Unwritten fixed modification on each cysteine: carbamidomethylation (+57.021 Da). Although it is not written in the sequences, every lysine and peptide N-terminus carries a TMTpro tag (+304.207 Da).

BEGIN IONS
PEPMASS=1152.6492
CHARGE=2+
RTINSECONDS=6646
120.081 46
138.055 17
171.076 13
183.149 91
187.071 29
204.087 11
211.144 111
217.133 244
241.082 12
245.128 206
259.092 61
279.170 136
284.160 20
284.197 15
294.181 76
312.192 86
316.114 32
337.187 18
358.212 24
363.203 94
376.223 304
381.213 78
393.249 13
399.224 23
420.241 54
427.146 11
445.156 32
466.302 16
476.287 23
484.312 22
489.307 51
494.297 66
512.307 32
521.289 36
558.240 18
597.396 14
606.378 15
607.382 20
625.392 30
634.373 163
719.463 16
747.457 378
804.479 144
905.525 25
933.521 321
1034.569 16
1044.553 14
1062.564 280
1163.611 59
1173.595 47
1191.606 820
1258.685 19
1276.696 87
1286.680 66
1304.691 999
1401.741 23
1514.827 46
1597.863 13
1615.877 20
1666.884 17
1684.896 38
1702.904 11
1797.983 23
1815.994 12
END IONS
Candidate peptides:
1) DTLLGEEELPLTSLLPFL [0.99]
Modified residues: only the fixed ones | Chemical formula: C101[13C]7H175N19[15N]2O33 | Calculated mass: 2303.2837 Da | Precursor mass error: +0.1 ppm | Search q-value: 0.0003 | Species: Rattus norvegicus | Measured neutral mass: 2303.284 Da | Order not shown by the fragments: F17-L18
Labelled peaks: b9 = 1304.69 | b8 = 1191.61 | b4 = 747.46 | b6 = 933.52 | y3 = 376.22 | b7 = 1062.56 | int(PF-CO) = 217.13 | int(PF) = 245.13 | b3 = 634.37 | b5 = 804.48 | y2 = 279.17 | int(LP) = 211.14 | int(LP-CO) = 183.15 | a9 = 1276.70 | int(PLT) = 312.19 | int(PLT-H2O) = 294.18 | b9-H2O = 1286.68 | int(EE) = 259.09 | a8 = 1163.61 | b1 = 420.24 | y4 = 489.31 | b8-H2O = 1173.60 | b11 = 1514.83 | imm(F) = 120.08 | b13-H2O = 1684.90 | b2 = 521.29 | int(GEEE) = 445.16 | int(PLTSL) = 512.31 | int(GEE) = 316.11 | int(PLTSLL) = 625.39 | int(GE) = 187.07 | a6 = 905.53 | y3-H2O = 358.21 | b10 = 1401.74 | int(PLTS) = 399.22 | b14-H2O = 1797.98 | b12 = 1615.88 | a7 = 1034.57 | a4 = 719.46 | a3 = 606.38 | int(LLG) = 284.20 | b7-H2O = 1044.55 | b12-H2O = 1597.86 | int(EE-H2O) = 241.08 | b14 = 1815.99 | b13 = 1702.90

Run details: Sample source (organism): Rattus norvegicus. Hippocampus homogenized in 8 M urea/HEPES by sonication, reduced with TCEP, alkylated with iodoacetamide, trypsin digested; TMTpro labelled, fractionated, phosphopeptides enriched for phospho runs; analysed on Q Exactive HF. The sample: material: hippocampus; time: young adult (8 weeks old at start); tmt mix: ethanol gavage and water gavage rats; fraction: 4. Protease: trypsin. Analysis was carried out on Q Exactive HF.